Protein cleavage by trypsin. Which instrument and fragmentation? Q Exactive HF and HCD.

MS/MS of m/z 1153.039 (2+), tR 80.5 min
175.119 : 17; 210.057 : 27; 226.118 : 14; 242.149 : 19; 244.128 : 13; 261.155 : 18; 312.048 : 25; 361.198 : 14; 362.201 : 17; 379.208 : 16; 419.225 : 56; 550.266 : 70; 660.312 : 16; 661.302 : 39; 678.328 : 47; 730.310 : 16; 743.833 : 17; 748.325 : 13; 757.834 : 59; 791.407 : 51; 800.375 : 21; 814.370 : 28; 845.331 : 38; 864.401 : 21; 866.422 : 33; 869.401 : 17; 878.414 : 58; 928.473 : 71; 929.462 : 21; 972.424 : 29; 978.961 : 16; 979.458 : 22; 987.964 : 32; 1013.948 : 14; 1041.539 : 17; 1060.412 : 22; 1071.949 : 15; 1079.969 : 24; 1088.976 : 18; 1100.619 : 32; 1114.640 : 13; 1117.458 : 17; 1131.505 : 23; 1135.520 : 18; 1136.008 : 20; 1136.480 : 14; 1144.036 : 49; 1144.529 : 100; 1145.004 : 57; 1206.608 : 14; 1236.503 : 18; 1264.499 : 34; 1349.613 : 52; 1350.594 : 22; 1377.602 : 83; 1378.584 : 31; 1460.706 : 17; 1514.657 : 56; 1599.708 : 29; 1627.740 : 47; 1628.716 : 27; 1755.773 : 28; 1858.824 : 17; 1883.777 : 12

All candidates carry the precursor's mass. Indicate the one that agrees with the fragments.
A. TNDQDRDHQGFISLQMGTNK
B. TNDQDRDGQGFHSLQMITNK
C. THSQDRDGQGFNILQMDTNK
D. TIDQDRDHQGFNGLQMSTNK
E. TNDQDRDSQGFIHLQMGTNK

E, i.e. TNDQDRDSQGFIHLQMGTNK. The b and y ions that match come to 19 for A, 9 for B, 4 for C, 4 for D and 25 for E.

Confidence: 99%
Fragment ions:
precursor-NH3++	1144.53
b12	1377.60
y8	928.47
y5	550.27
b13++	757.83
b15++	878.41
b13	1514.66
y4	419.23
y7	791.41
precursor-H2O++	1144.04
b14	1627.74
y6	678.33
y6-NH3	661.30
b7	845.33
b11	1264.50
y15++	866.42
y17++	987.96
b17++	972.42
b14++	814.37
b15	1755.77
b19++	1079.97
b9	1060.41
y17-NH3++	979.46
internal LQ	242.15
y2	261.16
b10	1117.46
b15-H2O++	869.40
y9	1041.54
y13	1460.71
y3	362.20
b6	730.31
y6-H2O	660.31
internal HLQ	379.21
y17-H2O++	978.96
b18-H2O++	1013.95
y2-NH3	244.13